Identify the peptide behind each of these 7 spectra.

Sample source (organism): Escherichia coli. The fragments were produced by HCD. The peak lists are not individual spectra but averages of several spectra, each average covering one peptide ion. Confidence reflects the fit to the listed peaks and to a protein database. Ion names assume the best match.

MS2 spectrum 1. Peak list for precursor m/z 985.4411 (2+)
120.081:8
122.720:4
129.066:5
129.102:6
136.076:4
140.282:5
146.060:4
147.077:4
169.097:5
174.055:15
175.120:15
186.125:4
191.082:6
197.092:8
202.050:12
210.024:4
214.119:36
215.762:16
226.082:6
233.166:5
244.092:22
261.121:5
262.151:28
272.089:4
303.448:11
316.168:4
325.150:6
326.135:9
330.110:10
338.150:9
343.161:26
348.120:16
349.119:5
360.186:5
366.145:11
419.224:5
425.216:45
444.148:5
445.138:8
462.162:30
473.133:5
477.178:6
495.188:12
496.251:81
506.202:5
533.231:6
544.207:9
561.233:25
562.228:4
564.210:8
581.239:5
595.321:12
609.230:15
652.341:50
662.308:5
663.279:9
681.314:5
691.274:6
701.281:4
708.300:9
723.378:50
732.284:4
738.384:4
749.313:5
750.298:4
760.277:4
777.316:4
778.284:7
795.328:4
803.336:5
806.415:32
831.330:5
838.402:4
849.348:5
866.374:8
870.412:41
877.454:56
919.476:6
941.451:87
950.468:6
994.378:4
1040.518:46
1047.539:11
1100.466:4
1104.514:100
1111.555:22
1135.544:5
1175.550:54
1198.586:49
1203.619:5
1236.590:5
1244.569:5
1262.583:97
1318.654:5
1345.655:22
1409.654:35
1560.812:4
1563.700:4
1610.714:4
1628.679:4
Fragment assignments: 175.12 -> y1 | 262.15 -> y2 | 425.22 -> y3 | 496.25 -> y4 | 595.32 -> y5 | 652.34 -> y6 | 723.38 -> y7 | 870.41 -> y8 | 941.45 -> y9 | 1104.51 -> y10 | 1175.55 -> y11 | 1262.58 -> y12 | 1409.65 -> y13 | 214.12 -> b2 | 343.16 -> b3 | 561.23 -> b4 | 708.30 -> b5 | 795.33 -> b6 | 866.37 -> b7 | 1100.47 -> b9 | 806.42 -> y8-64 | 877.45 -> y9-64 | 1040.52 -> y10-64 | 1111.56 -> y11-64 | 1198.59 -> y12-64 | 1244.57 -> y12-18 | 1345.66 -> y13-64 | 197.09 -> b2-17 | 325.15 -> b3-18 | 326.14 -> b3-17 | 544.21 -> b4-17 | 691.27 -> b5-17 | 777.32 -> b6-18 | 849.35 -> b7-17 | 186.13 -> a2 | 533.23 -> a4 | 129.07 -> internal-AG | 226.08 -> internal-NE-18 | 244.09 -> internal-NE | 330.11 -> internal-EW(+31.99)-18 | 338.15 -> internal-W(+31.99)F-28 | 348.12 -> internal-EW(+31.99) | 366.15 -> internal-W(+31.99)F | 444.15 -> internal-NEW(+31.99)-18 | 462.16 -> internal-NEW(+31.99) | 477.18 -> internal-EW(+31.99)F-18 | 495.19 -> internal-EW(+31.99)F | 609.23 -> internal-NEW(+31.99)F | 120.08 -> immonium F | 136.08 -> immonium Y | 349.12 -> internal-EW(+31.99)+i | 562.23 -> b4+i
Candidate: VNEW(+31.99)FSAYAM(+15.99)AGVAYSR [very high]
Chemical formula: C88H124N22O28S

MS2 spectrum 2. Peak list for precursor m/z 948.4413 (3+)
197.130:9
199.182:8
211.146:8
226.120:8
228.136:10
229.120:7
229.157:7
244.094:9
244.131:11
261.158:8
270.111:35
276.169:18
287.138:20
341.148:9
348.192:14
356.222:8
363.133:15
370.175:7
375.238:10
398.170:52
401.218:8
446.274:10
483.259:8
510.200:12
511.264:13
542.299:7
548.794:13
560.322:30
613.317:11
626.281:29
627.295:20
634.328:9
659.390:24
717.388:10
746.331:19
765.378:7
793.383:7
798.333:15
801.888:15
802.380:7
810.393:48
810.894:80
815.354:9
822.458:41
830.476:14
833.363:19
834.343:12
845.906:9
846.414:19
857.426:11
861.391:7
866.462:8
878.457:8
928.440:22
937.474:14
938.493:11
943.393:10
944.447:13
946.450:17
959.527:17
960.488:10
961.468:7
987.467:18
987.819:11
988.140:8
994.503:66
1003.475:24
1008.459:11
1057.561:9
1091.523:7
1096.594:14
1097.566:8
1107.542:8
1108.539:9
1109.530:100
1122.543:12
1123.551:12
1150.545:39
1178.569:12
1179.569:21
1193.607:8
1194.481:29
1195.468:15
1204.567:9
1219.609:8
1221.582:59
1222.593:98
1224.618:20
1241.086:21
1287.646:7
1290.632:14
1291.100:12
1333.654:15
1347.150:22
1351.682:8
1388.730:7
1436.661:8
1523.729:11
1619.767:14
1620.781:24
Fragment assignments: 276.17 -> y2 | 375.24 -> y3 | 446.27 -> y4 | 560.32 -> y5 | 659.39 -> y6 | 822.46 -> y7 | 937.47 -> y8 | 994.50 -> y9 | 1109.53 -> y10 | 1222.59 -> y11 | 1619.77 -> y15 | 810.39 -> y15(2+) | 845.91 -> y16(2+) | 542.30 -> y5-18 | 1091.52 -> y10-18 | 1333.65 -> y12-17 | 801.89 -> y15-17(2+) | 1107.54 -> y21-18(2+) | 226.12 -> internal-APG | 270.11 -> internal-PGD | 341.15 -> internal-APGD | 398.17 -> internal-PGDQ | 626.28 -> internal-PGDQLD | 627.30 -> internal-PGDQLD+i | 802.38 -> y15-17(2+)+i | 810.89 -> y15(2+)+i | 1620.78 -> y15+i
Candidate: FD(+45.99)GFVHSIGFAPGDQLDGDYVNAVTR [high]
Chemical formula: C127H183N33O40S

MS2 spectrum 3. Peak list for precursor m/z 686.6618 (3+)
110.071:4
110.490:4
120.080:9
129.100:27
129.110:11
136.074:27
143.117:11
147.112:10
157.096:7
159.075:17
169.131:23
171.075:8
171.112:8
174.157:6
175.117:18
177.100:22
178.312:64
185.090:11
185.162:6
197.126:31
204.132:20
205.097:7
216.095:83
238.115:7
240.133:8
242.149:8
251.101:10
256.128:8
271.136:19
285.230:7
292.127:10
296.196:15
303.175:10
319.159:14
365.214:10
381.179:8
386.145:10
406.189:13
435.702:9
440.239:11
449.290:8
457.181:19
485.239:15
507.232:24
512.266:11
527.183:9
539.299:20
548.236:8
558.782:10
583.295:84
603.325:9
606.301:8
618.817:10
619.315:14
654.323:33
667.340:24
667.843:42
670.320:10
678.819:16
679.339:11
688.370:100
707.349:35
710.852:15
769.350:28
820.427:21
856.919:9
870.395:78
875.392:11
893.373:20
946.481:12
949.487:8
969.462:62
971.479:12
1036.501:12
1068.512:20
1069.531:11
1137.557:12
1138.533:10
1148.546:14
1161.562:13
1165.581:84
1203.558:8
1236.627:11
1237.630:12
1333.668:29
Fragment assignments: 175.12 -> y1 | 303.18 -> y2 | 440.24 -> y3 | 539.30 -> y4 | 654.32 -> y5 | 769.35 -> y6 | 870.40 -> y7 | 435.70 -> y7(2+) | 969.46 -> y8 | 485.24 -> y8(2+) | 1068.51 -> y9 | 1165.58 -> y10 | 583.30 -> y10(2+) | 1236.63 -> y11 | 618.82 -> y11(2+) | 1333.67 -> y12 | 667.34 -> y12(2+) | 710.85 -> y13(2+) | 159.08 -> b2 | 216.10 -> b3 | 893.37 -> b10 | 319.16 -> y5-17(2+) | 1148.55 -> y10-17 | 386.15 -> b5-18 | 457.18 -> b6-18 | 157.10 -> internal-SP-28 | 169.13 -> internal-PV-28 | 185.09 -> internal-SP | 197.13 -> internal-PV | 238.12 -> internal-SPA-18 | 251.10 -> internal-YS | 256.13 -> internal-SPA | 292.13 -> internal-GAY | 296.20 -> internal-PVV | 365.21 -> internal-PAPV | 512.27 -> internal-PVVTD | 110.07 -> immonium H | 129.11 -> immonium R | 136.07 -> immonium Y | 619.32 -> y11(2+)+i | 1069.53 -> y9+i | 1237.63 -> y11+i
Candidate: TGGMGAYSPAPVVTDDVHQR [very high]
Chemical formula: C87H136N26O30S

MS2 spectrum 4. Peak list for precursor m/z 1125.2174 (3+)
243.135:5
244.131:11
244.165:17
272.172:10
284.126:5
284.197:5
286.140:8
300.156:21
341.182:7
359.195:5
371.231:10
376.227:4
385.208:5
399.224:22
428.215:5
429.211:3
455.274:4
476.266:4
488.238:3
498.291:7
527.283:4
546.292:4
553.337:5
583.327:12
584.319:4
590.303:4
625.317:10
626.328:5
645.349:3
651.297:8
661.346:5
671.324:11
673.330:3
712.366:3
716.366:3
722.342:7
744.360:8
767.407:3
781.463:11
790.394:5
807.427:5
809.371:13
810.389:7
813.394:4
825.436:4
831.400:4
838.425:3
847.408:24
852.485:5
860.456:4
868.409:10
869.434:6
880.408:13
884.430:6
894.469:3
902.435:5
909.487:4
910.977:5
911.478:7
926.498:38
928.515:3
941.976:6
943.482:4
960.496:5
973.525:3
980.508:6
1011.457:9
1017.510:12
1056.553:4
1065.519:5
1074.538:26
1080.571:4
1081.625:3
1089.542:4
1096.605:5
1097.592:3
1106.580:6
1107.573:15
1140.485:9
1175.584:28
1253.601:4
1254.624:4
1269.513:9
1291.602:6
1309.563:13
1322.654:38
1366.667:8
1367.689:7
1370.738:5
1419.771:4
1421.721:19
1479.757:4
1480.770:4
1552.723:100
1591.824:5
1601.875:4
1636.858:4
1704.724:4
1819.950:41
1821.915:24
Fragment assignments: 476.27 -> y4 | 661.35 -> y6 | 790.39 -> y7 | 847.41 -> y8 | 960.50 -> y9 | 1017.51 -> y10 | 1074.54 -> y11 | 1175.58 -> y12 | 1322.65 -> y13 | 1421.72 -> y14 | 1591.82 -> y16 | 1819.95 -> y18 | 286.14 -> internal-DAV | 300.16 -> internal-LDA | 385.21 -> internal-DAVV | 399.22 -> internal-LDAV
Candidate: (+226.08)-YIGAYTALM(+15.99)DGRLDAVVFTGGIGENAAMVR [high]
Chemical formula: C148H233N39O45S3

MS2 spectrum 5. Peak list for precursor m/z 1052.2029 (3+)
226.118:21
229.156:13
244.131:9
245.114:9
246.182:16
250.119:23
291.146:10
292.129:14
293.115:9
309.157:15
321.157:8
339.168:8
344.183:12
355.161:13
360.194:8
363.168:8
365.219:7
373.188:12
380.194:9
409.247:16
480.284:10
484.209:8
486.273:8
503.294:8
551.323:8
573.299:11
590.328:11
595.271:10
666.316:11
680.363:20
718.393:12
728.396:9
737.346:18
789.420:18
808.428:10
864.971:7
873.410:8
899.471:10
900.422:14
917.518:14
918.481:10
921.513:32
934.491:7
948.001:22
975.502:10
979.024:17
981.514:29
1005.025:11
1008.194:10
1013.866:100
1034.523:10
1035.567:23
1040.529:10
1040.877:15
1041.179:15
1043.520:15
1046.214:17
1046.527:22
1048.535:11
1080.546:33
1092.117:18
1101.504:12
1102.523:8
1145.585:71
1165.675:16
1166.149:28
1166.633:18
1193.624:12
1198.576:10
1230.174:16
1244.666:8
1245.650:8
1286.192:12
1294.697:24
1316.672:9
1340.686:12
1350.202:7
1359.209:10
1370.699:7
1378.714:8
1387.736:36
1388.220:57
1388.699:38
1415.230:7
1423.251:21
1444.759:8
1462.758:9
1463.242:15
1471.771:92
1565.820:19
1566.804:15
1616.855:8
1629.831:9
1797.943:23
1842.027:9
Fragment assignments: 246.18 -> y2 | 409.25 -> y3 | 480.28 -> y4 | 551.32 -> y5 | 680.36 -> y6 | 1048.54 -> y10 | 1145.59 -> y11 | 573.30 -> y11(2+) | 1244.67 -> y12 | 808.43 -> y15(2+) | 864.97 -> y16(2+) | 1842.03 -> y17 | 921.51 -> y17(2+) | 979.02 -> y18(2+) | 1035.57 -> y19(2+) | 1092.12 -> y20(2+) | 1166.15 -> y21(2+) | 1388.22 -> y25(2+) | 309.16 -> b3 | 380.19 -> b4 | 1198.58 -> b11 | 229.16 -> y2-17 | 1286.19 -> y23-18(2+) | 1415.23 -> y26-17(2+) | 1463.24 -> y27-18(2+) | 291.15 -> b3-18 | 292.13 -> b3-17 | 363.17 -> b4-17 | 1046.21 -> precursor-18(3+) | 1046.53 -> precursor-17(3+) | 226.12 -> internal-PAG | 355.16 -> internal-PAGE | 484.21 -> internal-PAGEE | 595.27 -> internal-PPGVDE | 1166.63 -> y21(2+)+i | 1245.65 -> y12+i | 1388.70 -> y25(2+)+i
Candidate: NPPAGEEEF(+0.98)LLDLLTNRVPPGVDEAAYVK [very high]
Chemical formula: C142H220N34O47

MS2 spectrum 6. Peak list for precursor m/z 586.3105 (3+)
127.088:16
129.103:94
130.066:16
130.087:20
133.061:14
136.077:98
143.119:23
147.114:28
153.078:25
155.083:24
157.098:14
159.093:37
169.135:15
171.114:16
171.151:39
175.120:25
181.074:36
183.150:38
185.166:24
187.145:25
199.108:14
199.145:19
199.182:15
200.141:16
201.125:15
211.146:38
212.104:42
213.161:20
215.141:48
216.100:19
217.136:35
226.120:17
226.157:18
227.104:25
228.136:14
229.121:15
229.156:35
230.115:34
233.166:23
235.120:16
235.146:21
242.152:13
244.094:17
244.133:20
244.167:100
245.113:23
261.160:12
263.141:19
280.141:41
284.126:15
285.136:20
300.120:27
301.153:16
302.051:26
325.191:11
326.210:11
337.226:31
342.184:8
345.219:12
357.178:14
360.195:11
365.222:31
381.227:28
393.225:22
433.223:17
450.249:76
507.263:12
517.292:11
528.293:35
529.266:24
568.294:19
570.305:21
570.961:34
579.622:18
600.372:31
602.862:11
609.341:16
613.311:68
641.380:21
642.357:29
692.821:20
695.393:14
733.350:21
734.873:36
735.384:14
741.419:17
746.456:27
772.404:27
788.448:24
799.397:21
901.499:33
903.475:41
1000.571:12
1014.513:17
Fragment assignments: 147.11 -> y1 | 244.17 -> y2 | 381.23 -> y3 | 528.29 -> y4 | 641.38 -> y5 | 788.45 -> y6 | 903.48 -> y7 | 181.07 -> b1 | 280.14 -> b2 | 393.23 -> b3 | 450.25 -> b4 | 613.31 -> b5 | 129.10 -> y1-18 | 130.09 -> y1-17 | 226.16 -> y2-18 | 1014.51 -> y8-17 | 507.26 -> y8-18(2+) | 153.08 -> a1 | 357.18 -> internal-LQD | 136.08 -> immonium Y
Candidate: (+43.01)-HVLGYLQDFLFHPK [very high]
Chemical formula: C85H121N21O20

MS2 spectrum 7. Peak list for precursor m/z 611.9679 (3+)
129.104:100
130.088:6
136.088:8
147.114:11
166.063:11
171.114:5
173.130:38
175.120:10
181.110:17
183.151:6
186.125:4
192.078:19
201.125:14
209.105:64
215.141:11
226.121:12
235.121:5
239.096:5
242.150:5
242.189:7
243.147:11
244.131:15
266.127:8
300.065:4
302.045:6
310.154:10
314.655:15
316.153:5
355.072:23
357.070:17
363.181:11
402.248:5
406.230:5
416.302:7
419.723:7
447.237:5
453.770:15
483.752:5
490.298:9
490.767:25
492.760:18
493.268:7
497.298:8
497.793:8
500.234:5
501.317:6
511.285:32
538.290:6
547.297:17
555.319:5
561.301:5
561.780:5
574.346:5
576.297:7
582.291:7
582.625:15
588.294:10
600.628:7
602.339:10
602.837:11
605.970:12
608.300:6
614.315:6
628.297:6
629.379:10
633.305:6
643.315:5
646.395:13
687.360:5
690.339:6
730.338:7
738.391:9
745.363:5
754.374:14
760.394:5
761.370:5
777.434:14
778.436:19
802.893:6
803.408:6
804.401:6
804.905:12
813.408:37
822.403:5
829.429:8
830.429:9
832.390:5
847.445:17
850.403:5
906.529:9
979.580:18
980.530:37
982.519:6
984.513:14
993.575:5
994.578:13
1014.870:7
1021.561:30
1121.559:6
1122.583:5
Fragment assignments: 847.45 -> y6 | 984.51 -> y7 | 492.76 -> y7(2+) | 1121.56 -> y8 | 813.41 -> y12(2+) | 588.29 -> y13(3+) | 209.11 -> b2 | 310.15 -> b3 | 850.40 -> b7 | 830.43 -> y6-17 | 690.34 -> y10-17(2+) | 754.37 -> y11-17(2+) | 804.40 -> y12-18(2+) | 832.39 -> b7-18 | 181.11 -> a2 | 822.40 -> a7 | 605.97 -> precursor-18(3+) | 493.27 -> y7(2+)+i | 804.91 -> y12-18(2+)+i
Candidate: AHTQQFHHWQVLNR(+31.99) [high]
Chemical formula: C81H116N28O22